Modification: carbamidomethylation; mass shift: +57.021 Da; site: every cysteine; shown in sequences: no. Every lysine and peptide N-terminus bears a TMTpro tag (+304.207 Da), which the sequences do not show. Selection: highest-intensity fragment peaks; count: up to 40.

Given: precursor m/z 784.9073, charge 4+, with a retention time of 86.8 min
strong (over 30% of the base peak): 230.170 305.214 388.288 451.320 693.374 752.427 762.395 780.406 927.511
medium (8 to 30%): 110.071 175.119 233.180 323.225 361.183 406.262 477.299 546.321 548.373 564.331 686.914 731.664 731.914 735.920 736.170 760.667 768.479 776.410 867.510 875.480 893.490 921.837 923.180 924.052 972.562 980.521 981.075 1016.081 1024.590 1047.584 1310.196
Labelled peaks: y1 = 175.12, tag ion = 305.21, y3 = 361.18, b1 = 406.26, b2 = 477.30, b3-18 = 546.32, b3 = 564.33, b4 = 693.37, b5-18 = 762.40, y9-98^2 = 768.48, b5 = 780.41, b6-18 = 875.48, b6 = 893.49, b7 = 980.52
Proposed sequence: TASESISNLS[Phospho]EAGS[Phospho]IKKGER [highly likely, 95%]
Mods: phosphorylation on S10 and phosphorylation on S14 | Bond coverage: 9 of 19 | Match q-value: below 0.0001 | Protein: CAP-Gly domain-containing linker protein 1 (CLIP1, P30622) | Organism: Homo sapiens | Residues whose order the peaks leave open: N8-K17, G18-E19

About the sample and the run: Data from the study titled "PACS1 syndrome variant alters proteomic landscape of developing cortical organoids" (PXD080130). Sample: Homo sapiens. Conditions of this sample: material: cortical organoids. Enzyme: trypsin. Run on Orbitrap Fusion Lumos, fragmented with HCD.